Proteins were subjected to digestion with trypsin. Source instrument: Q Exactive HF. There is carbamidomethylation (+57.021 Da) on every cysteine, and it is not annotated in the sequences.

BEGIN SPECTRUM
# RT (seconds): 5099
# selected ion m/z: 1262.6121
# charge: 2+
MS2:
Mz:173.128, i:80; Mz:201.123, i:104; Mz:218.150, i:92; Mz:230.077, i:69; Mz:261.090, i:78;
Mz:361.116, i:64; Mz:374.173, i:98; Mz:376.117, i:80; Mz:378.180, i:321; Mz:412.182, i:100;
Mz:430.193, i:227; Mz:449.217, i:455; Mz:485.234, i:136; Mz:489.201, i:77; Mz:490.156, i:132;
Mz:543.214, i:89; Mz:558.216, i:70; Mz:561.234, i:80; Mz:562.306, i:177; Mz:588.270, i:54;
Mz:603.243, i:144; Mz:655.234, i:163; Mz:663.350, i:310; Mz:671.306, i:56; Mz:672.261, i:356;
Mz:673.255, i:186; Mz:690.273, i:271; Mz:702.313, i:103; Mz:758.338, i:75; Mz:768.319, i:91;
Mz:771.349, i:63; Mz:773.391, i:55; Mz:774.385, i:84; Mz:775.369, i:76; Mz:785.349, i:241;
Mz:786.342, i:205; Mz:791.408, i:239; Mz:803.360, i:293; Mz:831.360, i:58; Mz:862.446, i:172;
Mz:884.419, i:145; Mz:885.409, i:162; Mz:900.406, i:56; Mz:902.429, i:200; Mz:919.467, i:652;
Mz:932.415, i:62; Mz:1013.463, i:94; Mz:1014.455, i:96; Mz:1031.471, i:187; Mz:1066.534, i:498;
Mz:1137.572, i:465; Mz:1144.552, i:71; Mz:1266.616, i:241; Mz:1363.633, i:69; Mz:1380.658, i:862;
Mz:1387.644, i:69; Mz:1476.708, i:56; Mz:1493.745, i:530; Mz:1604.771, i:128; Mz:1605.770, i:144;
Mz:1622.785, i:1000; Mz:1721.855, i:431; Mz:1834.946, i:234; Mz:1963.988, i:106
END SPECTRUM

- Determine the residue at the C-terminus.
  Lysine, symbol K.

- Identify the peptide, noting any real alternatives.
  SLNDMELVEINEAFGAQTLACAK
Posterior probability: 0.99

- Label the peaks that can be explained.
  m/z 218.150: y2
m/z 378.180: y3
m/z 449.217: y4
m/z 562.306: y5
m/z 663.350: y6
m/z 791.408: y7
m/z 862.446: y8
m/z 919.467: y9
m/z 1066.534: y10
m/z 1137.572: y11
m/z 1266.616: y12
m/z 1380.658: y13
m/z 1493.745: y14
m/z 1622.785: y15
m/z 1721.855: y16
m/z 1834.946: y17
m/z 1963.988: y18
m/z 201.123: b2
m/z 430.193: b4
m/z 561.234: b5
m/z 690.273: b6
m/z 803.360: b7
m/z 902.429: b8
m/z 1031.471: b9
m/z 1144.552: b10
m/z 1387.644: b12
m/z 773.391: y7-H2O
m/z 774.385: y7-NH3
m/z 1363.633: y13-NH3
m/z 1476.708: y14-NH3
m/z 1604.771: y15-H2O
m/z 412.182: b4-H2O
m/z 672.261: b6-H2O
m/z 673.255: b6-NH3
m/z 785.349: b7-H2O
m/z 786.342: b7-NH3
m/z 884.419: b8-H2O
m/z 885.409: b8-NH3
m/z 1013.463: b9-H2O
m/z 173.128: a2
m/z 775.369: a7
m/z 230.077: int(ND)
m/z 261.090: int(ME)
m/z 361.116: int(NDM)
m/z 374.173: int(MEL)
m/z 376.117: int(DME)
m/z 489.201: int(DMEL)
m/z 1605.770: y15-H2O 13C

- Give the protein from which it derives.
  Uncharacterized protein (100115937, A0A7M7GG25), residues 312 to 334.

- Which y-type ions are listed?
  y2, y3, y4, y5, y6, y7, y8, y9, y10, y11, y12, y13, y14, y15, y16, y17 and y18.